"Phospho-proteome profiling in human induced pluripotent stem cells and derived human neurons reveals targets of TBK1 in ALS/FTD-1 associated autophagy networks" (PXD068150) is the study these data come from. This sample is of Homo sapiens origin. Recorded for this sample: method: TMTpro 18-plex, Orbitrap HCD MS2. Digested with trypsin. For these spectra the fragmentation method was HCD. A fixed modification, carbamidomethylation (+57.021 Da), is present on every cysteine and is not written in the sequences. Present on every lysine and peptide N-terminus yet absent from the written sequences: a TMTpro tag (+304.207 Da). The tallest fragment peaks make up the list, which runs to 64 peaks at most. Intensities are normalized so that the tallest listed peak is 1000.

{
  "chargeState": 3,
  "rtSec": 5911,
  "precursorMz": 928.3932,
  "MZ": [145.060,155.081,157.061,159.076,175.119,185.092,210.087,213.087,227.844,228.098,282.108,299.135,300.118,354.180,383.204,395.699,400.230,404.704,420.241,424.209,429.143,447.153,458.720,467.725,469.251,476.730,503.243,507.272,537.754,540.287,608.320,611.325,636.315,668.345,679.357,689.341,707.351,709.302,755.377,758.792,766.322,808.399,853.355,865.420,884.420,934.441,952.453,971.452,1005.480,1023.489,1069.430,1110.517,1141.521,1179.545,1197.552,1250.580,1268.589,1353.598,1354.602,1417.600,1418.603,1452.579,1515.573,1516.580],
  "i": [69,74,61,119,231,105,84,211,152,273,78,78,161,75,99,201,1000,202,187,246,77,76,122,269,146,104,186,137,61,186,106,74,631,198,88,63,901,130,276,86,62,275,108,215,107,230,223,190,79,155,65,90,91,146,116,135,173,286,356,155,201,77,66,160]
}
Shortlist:
1. DSEATGSASSAPDSM[Oxidation]SESGAAS[Phospho]PGAR [0.99]
Modified residues: oxidation on M15 and phosphorylation on S22; Monoisotopic mass: 2782.1561 Da; Intensity explained: 71%; Backbone bonds with an ion: 17 of 25; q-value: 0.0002; Protein: Kinesin-like protein KIF26A (KIF26A, Q9ULI4); Position in protein: 1666-1691; Protein's organism: Homo sapiens; Neutral mass: 2782.158 Da
Fragment assignments: {"400.230": "y_4", "707.351": "b_4", "636.315": "b_3", "755.377": "y_9-H3PO4", "808.399": "b_5", "175.119": "y_1", "934.441": "b_7-H2O", "952.453": "b_7", "865.420": "b_6", "213.087": "PD internal", "1418.603": "y_15-H3PO4 isotope", "668.345": "y_8-H3PO4", "971.452": "y_11-H3PO4", "420.241": "b_1", "540.287": "y_6-H3PO4", "1268.589": "b_11", "300.118": "PDS internal", "1417.600": "y_15-H3PO4", "1023.489": "b_8", "469.251": "y_5-H3PO4", "1179.545": "b_10-H2O", "507.272": "b_2", "1250.580": "b_11-H2O", "709.302": "y_7", "159.076": "TG internal", "1197.552": "b_10", "853.355": "y_9", "884.420": "y_10-H3PO4", "608.320": "a_3", "185.092": "PD-CO internal", "383.204": "y_4-NH3", "1110.517": "b_9", "679.357": "a_4", "1005.480": "b_8-H2O", "282.108": "PDS-H2O internal", "447.153": "PDSM[Oxidation] internal", "155.081": "PG internal", "611.325": "y_7-H3PO4", "145.060": "GS internal", "1515.573": "y_15", "1069.430": "y_11", "689.341": "b_4-H2O", "766.322": "y_8"}